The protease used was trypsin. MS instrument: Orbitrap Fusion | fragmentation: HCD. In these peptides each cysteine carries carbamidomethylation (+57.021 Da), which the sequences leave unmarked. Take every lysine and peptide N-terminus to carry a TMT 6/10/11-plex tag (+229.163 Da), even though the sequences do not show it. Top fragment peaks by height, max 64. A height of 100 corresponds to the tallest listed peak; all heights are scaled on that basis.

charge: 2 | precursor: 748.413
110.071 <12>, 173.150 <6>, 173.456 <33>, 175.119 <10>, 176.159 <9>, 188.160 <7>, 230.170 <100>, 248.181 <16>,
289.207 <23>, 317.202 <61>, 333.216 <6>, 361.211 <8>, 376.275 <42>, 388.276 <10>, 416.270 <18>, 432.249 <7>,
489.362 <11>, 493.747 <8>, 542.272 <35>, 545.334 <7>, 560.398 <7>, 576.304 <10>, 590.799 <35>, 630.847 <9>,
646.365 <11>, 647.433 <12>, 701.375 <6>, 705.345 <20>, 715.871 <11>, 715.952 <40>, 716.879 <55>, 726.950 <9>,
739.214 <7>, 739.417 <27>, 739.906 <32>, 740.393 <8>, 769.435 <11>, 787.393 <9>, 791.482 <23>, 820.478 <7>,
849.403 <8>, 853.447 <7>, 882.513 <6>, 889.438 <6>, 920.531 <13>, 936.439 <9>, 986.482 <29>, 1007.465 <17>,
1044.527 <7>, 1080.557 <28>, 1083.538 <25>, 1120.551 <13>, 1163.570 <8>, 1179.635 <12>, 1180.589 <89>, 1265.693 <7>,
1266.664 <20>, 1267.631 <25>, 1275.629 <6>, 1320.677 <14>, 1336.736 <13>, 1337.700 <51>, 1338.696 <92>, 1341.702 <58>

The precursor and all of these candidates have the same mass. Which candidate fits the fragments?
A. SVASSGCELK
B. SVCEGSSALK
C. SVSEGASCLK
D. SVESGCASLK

Choice B, SVCEGSSALK. Matches among the b and y ions: 8 for A, 16 for B, 8 for C and 10 for D.

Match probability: 99%
Peak identities: 230.170 (intact tag); 289.207 (a1); 317.202 (b1); 376.275 (y1); 388.276 (a2); 416.270 (b2); 489.362 (y2); 560.398 (y3); 576.304 (b3); 647.433 (y4); 705.345 (b4); 739.417 (precursor-H2O++); 739.906 (precursor-NH3++); 791.482 (y6); 849.403 (b6); 920.531 (y7); 936.439 (b7); 1007.465 (b8); 1080.557 (y8); 1120.551 (b9); 1179.635 (y9)